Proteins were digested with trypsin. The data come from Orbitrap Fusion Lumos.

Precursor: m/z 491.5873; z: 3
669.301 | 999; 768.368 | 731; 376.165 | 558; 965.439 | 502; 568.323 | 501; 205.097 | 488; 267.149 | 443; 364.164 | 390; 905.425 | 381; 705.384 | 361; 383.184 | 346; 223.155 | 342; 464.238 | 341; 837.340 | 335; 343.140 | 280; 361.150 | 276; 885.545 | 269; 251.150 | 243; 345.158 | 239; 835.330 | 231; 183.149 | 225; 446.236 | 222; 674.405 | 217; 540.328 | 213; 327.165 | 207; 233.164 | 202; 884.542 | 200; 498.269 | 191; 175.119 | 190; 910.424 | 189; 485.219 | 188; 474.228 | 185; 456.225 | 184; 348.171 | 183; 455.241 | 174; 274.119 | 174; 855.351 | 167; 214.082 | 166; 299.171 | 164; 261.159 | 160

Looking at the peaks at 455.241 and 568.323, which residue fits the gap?
With a residue mass of 113.084, leucine or isoleucine (L/I) matches the gap of 113.082.

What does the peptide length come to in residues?
Residues: 12.

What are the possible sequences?
HIFGLHVAEYMR, probability 99%

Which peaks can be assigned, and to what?
| m/z | ion |
|---|---|
| 669.301 | y5 |
| 768.368 | y6 |
| 568.323 | b5 |
| 905.425 | y7 |
| 705.384 | b6 |
| 223.155 | a2 |
| 251.150 | b2 |
| 540.328 | a5 |
| 175.119 | y1 |
| 455.241 | b4 |

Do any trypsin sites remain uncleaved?
None present.